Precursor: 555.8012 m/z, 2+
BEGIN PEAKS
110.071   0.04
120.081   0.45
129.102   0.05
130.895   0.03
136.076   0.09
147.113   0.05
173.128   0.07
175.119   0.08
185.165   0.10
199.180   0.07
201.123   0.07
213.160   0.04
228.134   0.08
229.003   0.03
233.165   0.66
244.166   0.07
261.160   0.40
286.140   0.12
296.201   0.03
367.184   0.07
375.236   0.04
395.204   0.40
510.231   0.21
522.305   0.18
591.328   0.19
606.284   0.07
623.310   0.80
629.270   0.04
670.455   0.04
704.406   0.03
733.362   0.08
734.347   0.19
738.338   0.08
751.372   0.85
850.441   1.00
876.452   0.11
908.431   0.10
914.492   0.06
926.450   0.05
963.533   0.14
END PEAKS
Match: FLVQLDGYR (prob. 99%)
Chemical formula: C52H79N13O14; Theoretical neutral mass: 1109.5869 Da; Precursor mass error: +0.8 ppm; Share of listed intensity explained: 80%; Backbone bonds with an ion: 7 of 8; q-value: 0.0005; Measured neutral mass: 1109.588 Da
Interpreted peaks: imm. F = 120.081 | imm. Y = 136.076 | y1 = 175.119 | int LV-CO = 185.165 | int LV = 213.160 | int VQ = 228.134 | a2 = 233.165 | b2 = 261.160 | int LDG = 286.140 | y6-H2O(2+) = 367.184 | y3 = 395.204 | y4 = 510.231 | y5-NH3 = 606.284 | y5 = 623.310 | y6-H2O = 733.362 | y6-NH3 = 734.347 | y6 = 751.372 | y7 = 850.441 | y8 = 963.533

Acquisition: Taxonomy: Rattus norvegicus. Digested with trypsin. Instrument used: Orbitrap Exploris 480. Fragmentation used: HCD.